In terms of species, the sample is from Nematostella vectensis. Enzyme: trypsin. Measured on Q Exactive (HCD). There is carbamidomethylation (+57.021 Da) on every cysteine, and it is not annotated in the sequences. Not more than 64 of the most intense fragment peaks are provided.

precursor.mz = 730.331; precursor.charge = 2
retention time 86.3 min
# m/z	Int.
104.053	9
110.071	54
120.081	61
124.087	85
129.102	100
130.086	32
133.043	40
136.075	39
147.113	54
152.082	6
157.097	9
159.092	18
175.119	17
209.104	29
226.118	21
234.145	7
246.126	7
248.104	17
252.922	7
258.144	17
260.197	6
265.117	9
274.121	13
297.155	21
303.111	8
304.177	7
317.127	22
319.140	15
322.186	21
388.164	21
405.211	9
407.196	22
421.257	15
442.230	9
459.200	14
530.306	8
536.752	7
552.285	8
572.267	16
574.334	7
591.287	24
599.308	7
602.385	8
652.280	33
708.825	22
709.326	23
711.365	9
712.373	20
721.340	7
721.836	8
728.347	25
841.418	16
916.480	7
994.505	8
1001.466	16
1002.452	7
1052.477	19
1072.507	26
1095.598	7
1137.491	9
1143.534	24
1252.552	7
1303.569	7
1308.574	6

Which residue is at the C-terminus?
Lysine, i.e. K.

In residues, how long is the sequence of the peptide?
12 residues.

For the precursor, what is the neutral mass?
(m/z − 1.00728) × 2 = 1458.647 Da.

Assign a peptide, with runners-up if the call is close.
[Carbamyl]-ICAACLHWGNSK
Assignment confidence: very likely

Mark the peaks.
y_1 +K = 147.11 | y_2 +S = 234.15 | y_4 +GN = 405.21 | y_5 +W = 591.29 | y_6 +H = 728.35 | y_7 +L = 841.42 | y_8 +C = 1001.47 | y_9 +A = 1072.51 | y_9^2 = 536.75 | y_10 +A = 1143.53 | y_10^2 = 572.27 | y_11 +C = 1303.57 | y_11^2 = 652.28 | b_1 +[Carbamyl]-I = 157.10 | b_2 +C = 317.13 | b_3 +A = 388.16 | b_4 +A = 459.20 | y_1-NH3 = 130.09 | a_1 = 129.10 | internal-CL-CO = 246.13 | internal-CL = 274.12 | internal-CAA = 303.11 | immonium H = 110.07 | immonium C(cam) = 133.04 | immonium W = 159.09

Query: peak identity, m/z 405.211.
Assignment for m/z 405.211: y_4, i.e. the last 4 residues (GNSK), charge 1+.

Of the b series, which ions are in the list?
b1, b2, b3 and b4.

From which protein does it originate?
Uncharacterized protein (NEMVEDRAFT_v1g93924, A7RUG0), residues 349 to 360; the same sequence is also encoded elsewhere (other genes: 1).

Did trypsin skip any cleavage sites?
Count: 0.